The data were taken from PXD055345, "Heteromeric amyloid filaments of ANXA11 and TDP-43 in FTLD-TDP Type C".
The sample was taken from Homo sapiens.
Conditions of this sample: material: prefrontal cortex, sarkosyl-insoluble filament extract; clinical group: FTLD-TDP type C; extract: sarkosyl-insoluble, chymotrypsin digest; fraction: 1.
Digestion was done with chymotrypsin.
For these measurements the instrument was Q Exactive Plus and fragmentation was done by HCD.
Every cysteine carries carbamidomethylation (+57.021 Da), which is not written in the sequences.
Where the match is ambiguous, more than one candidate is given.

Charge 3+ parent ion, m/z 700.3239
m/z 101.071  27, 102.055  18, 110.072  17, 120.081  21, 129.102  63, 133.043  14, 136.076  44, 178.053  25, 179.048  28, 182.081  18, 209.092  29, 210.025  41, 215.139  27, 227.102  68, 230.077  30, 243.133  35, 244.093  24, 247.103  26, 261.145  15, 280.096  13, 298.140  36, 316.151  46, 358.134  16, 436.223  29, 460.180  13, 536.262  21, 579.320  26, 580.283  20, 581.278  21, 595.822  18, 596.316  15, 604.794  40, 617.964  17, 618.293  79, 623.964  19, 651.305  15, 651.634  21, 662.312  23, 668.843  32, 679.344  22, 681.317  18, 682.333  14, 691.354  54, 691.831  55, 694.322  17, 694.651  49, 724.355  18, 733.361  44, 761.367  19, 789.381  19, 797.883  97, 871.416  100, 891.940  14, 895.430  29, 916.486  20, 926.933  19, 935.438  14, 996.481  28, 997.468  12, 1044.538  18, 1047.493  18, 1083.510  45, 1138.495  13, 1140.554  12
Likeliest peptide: GGDQFEEKHAEERTRYF (secure)
Modified residues: none; Formula: C91H131N27O31; Calculated monoisotopic mass: 2097.9504 Da; Precursor error: -0.3 ppm; Intensity explained: 38%; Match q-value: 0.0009; From protein: Solute carrier family 15 member 2 (SLC15A2, Q16348); Location: 168-184; Stretches of unproven order: A10-E11, E12-F17
Peak labels: 101.071 = imm Q; 102.055 = imm E; 110.072 = imm H; 120.081 = imm F; 136.076 = imm Y; 230.077 = b3; 358.134 = b4; 436.223 = y6++; 536.262 = y8++; 604.794 = y9++; 623.964 = y14+++; 662.312 = y15+++; 668.843 = y10++; 681.317 = y16+++; 694.322 = precursor-H2O+++; 694.651 = precursor-NH3+++; 724.355 = y11-H2O++; 733.361 = y11++; 797.883 = y12++; 871.416 = y13++; 926.933 = y14-NH3++; 935.438 = y14++